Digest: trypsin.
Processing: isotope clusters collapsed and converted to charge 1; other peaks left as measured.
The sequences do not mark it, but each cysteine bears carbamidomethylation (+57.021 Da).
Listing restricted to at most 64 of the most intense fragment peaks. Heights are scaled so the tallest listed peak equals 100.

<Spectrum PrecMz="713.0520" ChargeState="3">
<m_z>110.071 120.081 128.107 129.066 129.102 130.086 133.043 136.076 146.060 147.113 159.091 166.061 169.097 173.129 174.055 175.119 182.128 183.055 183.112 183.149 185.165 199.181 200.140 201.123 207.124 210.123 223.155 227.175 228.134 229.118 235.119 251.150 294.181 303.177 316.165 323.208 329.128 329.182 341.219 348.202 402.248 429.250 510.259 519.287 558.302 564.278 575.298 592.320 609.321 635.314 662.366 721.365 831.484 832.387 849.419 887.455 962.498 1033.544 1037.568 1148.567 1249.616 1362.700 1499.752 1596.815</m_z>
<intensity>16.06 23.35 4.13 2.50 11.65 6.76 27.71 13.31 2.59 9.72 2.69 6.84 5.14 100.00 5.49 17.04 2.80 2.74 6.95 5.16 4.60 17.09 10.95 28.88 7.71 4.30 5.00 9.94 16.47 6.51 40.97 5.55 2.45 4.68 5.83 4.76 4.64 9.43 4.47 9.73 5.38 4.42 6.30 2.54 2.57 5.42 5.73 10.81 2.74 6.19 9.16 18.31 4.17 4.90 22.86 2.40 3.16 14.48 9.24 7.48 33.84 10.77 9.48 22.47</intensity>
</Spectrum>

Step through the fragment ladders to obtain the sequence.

Precursor record: m/z 713.0520 | charge 3+ | neutral mass 2136.134 Da.

y ladder as read from the C-terminus, with water plus a proton (19.018) as the base:
y1 175.119: +156.101 = R
y2 303.177: +128.058 = Q
y3 402.248: +99.071 = V
y4 592.320: +190.072 = W(+3.99)
y5 721.365: +129.045 = E
y6 849.419: +128.054 = Q
y7 962.498: +113.079 = L/I
y8 1033.544: +71.046 = A
y9 1148.567: +115.023 = D
y10 1249.616: +101.049 = T
y11 1362.700: +113.084 = L/I
y12 1499.752: +137.052 = H
y13 1596.815: +97.063 = P
From the final y ion to the whole peptide (MH+): 540.33 = an unassigned stretch

We read the b series from the N-terminus, starting from a proton (1.007):
b2 201.123: +200.116 = possibly L/I + S, or T + V (order not shown)
b3 329.182: +128.059 = Q

Joining the ladders at b 329.182 and y 1596.815: 212.15 = possibly L/I + V (order not shown)

Sequence with mass gaps: <200.116>Q<212.15>PHLTDALQEW[Trp->Kynurenin]VQR. Any L could be I.

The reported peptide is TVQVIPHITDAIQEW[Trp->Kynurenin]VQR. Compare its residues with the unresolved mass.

TV accounts for the 200.116 gap (calc. 200.116).
VI accounts for the 212.15 gap (calc. 212.152).
The whole peptide comes to 2136.133 Da, against 2136.134 measured.

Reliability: fairly confident
Interpreted peaks: [(175.119, "y1"), (303.177, "y2"), (402.248, "y3"), (592.320, "y4"), (721.365, "y5"), (849.419, "y6"), (962.498, "y7"), (1033.544, "y8"), (1148.567, "y9"), (1249.616, "y10"), (1362.700, "y11"), (1499.752, "y12"), (1596.815, "y13"), (201.123, "b2"), (329.182, "b3"), (575.298, "y4-NH3"), (832.387, "y6-NH3"), (183.112, "b2-H2O"), (173.129, "a2"), (200.140, "internal VQ-CO"), (207.124, "internal PH-CO"), (223.155, "internal HI-CO"), (228.134, "internal VQ"), (235.119, "internal PH"), (251.150, "internal HI"), (341.219, "internal QVI"), (348.202, "internal IPH"), (564.278, "internal PHITD"), (635.314, "internal PHITDA"), (110.071, "H immonium"), (159.091, "W immonium")]